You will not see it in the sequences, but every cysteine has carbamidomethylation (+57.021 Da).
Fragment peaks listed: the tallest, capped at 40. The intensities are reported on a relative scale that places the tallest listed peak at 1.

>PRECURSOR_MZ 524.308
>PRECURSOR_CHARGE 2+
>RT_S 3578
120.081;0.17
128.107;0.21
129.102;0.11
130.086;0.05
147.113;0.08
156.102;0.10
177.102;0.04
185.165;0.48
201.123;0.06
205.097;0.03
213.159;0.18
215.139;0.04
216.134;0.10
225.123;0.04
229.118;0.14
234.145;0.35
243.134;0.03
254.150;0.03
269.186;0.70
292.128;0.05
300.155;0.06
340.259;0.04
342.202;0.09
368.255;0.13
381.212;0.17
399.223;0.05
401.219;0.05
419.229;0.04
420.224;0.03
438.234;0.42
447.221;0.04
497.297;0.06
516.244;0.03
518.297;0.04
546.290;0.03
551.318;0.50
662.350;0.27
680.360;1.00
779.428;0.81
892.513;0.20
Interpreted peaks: 120.081 [Imm-F] | 128.107 [a1+] | 129.102 [y1-H2O+] | 130.086 [y1-NH3+] | 147.113 [y1+] | 156.102 [b1+] | 177.102 [GF-CO internal] | 185.165 [LV-CO internal] | 201.123 [VE-CO internal] | 205.097 [GF internal] | 213.159 [LV internal] | 215.139 [EL-CO internal] | 216.134 [y2-H2O+] | 225.123 [EL-H2O internal] | 229.118 [VE internal] | 234.145 [y2+] | 243.134 [EL internal] | 269.186 [b2+] | 292.128 [GFS internal] | 300.155 [ELG internal] | 340.259 [a3+] | 342.202 [LVE internal] | 368.255 [b3+] | 381.212 [y3+] | 399.223 [VELG internal] | 420.224 [y4-H2O+] | 438.234 [y4+] | 447.221 [ELGF internal] | 497.297 [b4+] | 551.318 [y5+] | 662.350 [y6-H2O+] | 680.360 [y6+] | 779.428 [y7+] | 892.513 [y8+]
Matches:
1) (+42.01)-LLVELGFSK: 99%
Formula: C50H82N10O14
Theoretical neutral mass: 1046.6012 Da
Matched intensity: 97%
Backbone bonds with an ion: 8 of 8
Protein match: Ribonucleoside-diphosphate reductase subunit M2 B (RRM2B, Q7LG56)
Residues: 293-301
Taxon: Homo sapiens
Precursor neutral mass: 1046.601 Da
Order taken from the database: none

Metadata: The sample under study is from Homo sapiens. The digest was prepared with trypsin. MS/MS fragmentation: HCD.